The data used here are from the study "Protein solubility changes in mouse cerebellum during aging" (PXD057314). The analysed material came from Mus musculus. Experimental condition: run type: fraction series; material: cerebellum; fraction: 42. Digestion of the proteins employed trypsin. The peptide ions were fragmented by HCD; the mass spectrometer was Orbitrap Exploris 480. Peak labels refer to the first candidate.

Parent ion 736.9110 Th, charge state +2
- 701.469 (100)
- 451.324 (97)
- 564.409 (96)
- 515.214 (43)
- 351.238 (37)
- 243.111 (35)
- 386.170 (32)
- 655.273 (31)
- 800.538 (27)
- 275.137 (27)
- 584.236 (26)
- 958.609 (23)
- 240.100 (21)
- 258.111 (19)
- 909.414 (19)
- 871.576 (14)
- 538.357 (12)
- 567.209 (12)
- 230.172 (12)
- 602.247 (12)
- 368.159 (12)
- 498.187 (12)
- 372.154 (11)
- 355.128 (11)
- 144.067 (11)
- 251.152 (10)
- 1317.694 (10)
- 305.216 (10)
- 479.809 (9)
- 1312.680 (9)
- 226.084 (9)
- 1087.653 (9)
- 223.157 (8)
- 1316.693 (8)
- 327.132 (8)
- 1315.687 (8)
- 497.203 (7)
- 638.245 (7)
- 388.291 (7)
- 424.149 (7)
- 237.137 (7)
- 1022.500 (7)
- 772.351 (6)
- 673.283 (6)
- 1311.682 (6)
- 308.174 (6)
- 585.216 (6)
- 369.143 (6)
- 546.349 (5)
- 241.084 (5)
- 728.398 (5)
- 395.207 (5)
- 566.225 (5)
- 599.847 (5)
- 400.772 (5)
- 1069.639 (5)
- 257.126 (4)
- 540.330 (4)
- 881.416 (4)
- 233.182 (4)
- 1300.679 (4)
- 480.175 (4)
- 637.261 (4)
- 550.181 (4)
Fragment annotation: y1 = 451.324 | y2 = 564.409 | y3 = 701.469 | y4 = 800.538 | y5 = 871.576 | y6 = 958.609 | y6²⁺ = 479.809 | y7 = 1087.653 | b1 = 144.067 | b2 = 258.111 | b3 = 386.170 | b4 = 515.214 | b5 = 602.247 | b6 = 673.283 | b7 = 772.351 | b8 = 909.414 | b9 = 1022.500 | y7-H2O = 1069.639 | y8-NH3²⁺ = 599.847 | b2-H2O = 240.100 | b2-NH3 = 241.084 | b3-H2O = 368.159 | b3-NH3 = 369.143 | b4-H2O = 497.203 | b4-NH3 = 498.187 | b5-H2O = 584.236 | b5-NH3 = 585.216 | b6-H2O = 655.273 | a8 = 881.416 | parent-NH3²⁺ = 728.398 | internal HL-CO = 223.157 | internal VH = 237.137 | internal NQ = 243.111 | internal HL = 251.152 | internal AVH = 308.174 | internal NQE = 372.154 | internal SAVH = 395.207 | intact tag = 305.216
Best candidate: (+42.01)-TNQESAVHLK(+304.21) [99%]
Modifications: acetylation on the N-terminus and a TMTpro tag on K10; Calculated mass: 1471.7955 Da; Intensity explained: 77%